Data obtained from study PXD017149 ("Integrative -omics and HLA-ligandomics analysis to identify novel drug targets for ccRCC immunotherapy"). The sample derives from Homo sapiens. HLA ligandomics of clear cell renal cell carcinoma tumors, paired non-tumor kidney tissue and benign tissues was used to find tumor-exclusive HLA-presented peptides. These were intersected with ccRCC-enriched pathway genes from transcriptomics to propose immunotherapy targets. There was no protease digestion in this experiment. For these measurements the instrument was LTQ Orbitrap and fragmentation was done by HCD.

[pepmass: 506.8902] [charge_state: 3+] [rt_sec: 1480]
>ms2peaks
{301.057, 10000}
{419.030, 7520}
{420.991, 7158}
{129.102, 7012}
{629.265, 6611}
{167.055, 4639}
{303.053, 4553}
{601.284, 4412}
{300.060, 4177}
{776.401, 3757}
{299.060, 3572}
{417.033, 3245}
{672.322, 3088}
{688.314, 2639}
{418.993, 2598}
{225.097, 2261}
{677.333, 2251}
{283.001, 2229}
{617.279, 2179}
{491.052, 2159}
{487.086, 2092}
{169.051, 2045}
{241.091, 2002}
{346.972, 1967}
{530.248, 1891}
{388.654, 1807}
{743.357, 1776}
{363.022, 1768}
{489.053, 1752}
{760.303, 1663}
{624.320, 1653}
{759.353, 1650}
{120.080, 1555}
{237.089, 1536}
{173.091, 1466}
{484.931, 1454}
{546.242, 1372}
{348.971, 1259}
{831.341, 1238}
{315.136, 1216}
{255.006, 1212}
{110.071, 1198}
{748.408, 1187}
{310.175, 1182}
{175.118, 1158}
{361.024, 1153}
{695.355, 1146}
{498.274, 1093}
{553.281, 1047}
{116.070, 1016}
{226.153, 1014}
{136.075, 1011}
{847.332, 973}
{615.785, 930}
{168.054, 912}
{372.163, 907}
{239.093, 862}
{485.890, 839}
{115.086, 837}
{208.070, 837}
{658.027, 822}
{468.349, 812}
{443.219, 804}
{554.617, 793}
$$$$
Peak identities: y1 +R = 175.118 | y3 +MH = 443.219 | y4 +S = 530.248 | y5 +A = 601.284 | y6 +A = 672.322 | y7 +A = 743.357 | b2 +SH = 225.097 | b3 +F = 372.163 | b5 +EQ = 629.265 | b5++ = 315.136 | b6++ +M(ox) = 388.654 | b7 +A = 847.332 | imm H = 110.071 | imm F = 120.080
First choice: SHFEQM(ox)AAASMHR - 80%; or SHFEQMAAASM(ox)HR - 15%
Too few site-determining ions to place the modification firmly.
Protein match: Sulfhydryl oxidase 1 (QSOX1, O00391)
Residues: 454-466
Measured neutral mass: 1517.649 Da